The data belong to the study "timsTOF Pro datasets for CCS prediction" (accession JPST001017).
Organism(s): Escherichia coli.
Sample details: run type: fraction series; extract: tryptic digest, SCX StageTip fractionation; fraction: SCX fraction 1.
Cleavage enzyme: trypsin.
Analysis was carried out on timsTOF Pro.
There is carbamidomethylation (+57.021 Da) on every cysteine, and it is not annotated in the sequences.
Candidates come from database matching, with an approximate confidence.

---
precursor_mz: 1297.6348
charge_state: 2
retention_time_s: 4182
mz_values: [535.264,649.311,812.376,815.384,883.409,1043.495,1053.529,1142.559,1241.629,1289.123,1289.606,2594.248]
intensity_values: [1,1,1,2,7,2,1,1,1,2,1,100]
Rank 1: SVANSQDIDLVVDANAVAYNSSDVK (confidence 90%)
Precursor mass error: +1.7 ppm | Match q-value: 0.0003 | Organism: Escherichia coli | Neutral mass: 2593.255 Da
Peak identities: precursor at 2594.248, y8 at 883.409, b8 at 815.384, precursor-NH3++ at 1289.123, b10 at 1043.495, y7 at 812.376, y5 at 535.264, b12 at 1241.629, b11 at 1142.559, y6 at 649.311